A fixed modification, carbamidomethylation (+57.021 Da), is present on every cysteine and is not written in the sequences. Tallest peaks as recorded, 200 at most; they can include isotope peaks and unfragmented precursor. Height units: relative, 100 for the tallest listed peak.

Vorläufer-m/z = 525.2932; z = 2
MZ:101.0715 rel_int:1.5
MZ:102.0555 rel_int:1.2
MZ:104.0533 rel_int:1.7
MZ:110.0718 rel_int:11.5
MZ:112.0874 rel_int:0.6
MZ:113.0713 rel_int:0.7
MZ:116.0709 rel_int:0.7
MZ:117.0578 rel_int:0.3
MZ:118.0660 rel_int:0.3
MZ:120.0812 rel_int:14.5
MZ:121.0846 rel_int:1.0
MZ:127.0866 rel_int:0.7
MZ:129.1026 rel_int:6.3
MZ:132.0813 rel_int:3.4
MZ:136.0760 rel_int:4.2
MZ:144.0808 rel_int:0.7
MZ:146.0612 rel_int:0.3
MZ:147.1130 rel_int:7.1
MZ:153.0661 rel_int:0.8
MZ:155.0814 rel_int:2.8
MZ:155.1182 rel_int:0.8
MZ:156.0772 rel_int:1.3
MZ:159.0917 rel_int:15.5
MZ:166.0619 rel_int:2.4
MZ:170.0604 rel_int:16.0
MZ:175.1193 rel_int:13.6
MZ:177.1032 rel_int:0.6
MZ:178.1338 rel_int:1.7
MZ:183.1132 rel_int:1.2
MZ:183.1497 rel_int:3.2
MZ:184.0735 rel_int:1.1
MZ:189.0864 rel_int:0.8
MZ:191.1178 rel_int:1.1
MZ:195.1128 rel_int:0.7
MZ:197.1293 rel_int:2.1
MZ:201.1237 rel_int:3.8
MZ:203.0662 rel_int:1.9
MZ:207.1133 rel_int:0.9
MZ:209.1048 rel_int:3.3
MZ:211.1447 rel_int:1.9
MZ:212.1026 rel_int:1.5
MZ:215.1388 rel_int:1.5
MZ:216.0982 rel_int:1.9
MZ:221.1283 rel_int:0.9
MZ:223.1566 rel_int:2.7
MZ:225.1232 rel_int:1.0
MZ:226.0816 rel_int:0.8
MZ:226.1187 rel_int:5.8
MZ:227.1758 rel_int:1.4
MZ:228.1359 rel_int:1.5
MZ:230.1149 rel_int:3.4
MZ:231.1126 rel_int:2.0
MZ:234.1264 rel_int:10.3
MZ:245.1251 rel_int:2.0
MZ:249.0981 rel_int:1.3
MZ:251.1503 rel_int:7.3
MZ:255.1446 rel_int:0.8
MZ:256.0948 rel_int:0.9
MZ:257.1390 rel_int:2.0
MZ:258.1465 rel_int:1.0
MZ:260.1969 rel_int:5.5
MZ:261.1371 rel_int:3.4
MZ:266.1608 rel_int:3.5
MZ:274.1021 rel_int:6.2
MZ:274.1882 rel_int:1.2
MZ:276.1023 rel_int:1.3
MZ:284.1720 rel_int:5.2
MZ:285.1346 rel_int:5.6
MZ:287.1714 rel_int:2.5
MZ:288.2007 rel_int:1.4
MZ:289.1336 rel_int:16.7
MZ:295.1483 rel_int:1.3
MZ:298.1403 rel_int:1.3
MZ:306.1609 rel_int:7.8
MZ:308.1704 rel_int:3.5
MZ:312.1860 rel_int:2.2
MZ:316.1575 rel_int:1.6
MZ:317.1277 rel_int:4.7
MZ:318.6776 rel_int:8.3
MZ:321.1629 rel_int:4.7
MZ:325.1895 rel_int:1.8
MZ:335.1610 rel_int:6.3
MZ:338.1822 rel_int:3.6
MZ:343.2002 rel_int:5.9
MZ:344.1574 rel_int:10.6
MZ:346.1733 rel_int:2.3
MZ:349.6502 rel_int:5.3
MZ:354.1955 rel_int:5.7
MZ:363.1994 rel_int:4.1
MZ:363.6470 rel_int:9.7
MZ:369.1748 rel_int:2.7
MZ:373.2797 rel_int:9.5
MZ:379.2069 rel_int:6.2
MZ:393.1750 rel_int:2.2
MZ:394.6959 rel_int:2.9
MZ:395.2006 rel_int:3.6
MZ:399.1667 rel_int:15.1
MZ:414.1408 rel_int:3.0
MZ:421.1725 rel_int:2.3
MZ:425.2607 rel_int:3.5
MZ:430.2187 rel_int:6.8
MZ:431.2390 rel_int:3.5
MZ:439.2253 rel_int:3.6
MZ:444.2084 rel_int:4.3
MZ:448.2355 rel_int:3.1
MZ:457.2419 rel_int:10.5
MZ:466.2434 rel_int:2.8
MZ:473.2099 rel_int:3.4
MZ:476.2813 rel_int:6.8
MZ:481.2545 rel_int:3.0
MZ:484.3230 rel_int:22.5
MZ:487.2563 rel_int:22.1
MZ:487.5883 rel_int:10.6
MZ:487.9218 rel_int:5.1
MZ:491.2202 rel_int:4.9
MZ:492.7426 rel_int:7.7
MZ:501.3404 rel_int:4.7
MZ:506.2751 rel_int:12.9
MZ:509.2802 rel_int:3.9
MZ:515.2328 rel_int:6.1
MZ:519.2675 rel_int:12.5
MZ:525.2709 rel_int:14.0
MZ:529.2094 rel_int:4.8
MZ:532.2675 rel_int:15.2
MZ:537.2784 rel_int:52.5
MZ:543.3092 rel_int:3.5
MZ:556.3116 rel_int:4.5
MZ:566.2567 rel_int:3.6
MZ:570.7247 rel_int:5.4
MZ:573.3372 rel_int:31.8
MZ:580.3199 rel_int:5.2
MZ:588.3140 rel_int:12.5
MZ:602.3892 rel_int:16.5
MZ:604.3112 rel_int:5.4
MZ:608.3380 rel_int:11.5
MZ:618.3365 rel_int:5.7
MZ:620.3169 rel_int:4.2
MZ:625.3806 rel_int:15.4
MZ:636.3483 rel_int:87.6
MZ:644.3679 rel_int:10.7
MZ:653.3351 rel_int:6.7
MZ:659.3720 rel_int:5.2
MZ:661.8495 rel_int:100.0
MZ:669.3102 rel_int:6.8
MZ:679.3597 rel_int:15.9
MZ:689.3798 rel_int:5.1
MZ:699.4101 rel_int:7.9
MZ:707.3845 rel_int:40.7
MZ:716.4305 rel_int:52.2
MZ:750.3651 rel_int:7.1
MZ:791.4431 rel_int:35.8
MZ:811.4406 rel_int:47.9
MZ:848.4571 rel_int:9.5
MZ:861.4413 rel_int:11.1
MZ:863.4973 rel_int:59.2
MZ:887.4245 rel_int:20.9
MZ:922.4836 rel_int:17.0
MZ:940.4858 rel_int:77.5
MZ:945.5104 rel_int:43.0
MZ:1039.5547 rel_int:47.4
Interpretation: WFNTQLLK
Assignment confidence: 90%
Other candidates: nothing close
Formula: C51H76N12O12; Theoretical neutral mass: 1048.5706 Da; Matched intensity: 14%; Backbone bonds with an ion: 7 of 7; Taxon: Toxoplasma gondii; Stretches of unproven order: none
Assigned peaks: 101.07: Q immonium, 120.08: F immonium, 121.08: F immonium iso1, 129.10: y1-H2O, 147.11: y1, 159.09: W immonium, 260.20: y2, 306.16: a2, 373.28: y3, 501.34: y4, 602.39: y5, 699.41: y6-NH3, 716.43: y6, 863.50: y7

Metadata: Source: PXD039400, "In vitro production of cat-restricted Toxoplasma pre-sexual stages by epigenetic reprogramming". Organisms in this study: Homo sapiens and Toxoplasma gondii RH. Conditions of this sample: strain: RH AP2XII-1 mAID / AP2XI-2 mAID; material: infected human foreskin fibroblast cells; genotype: AP2XII-1 and AP2XI-2 conditional double knockdown (auxin-inducible degron); treatment: indole-3-acetic acid (AP2 depletion); time: 48 h; medium: DMEM with 10% fetal bovine serum. The digest was prepared with trypsin. Data were collected on Q Exactive HF.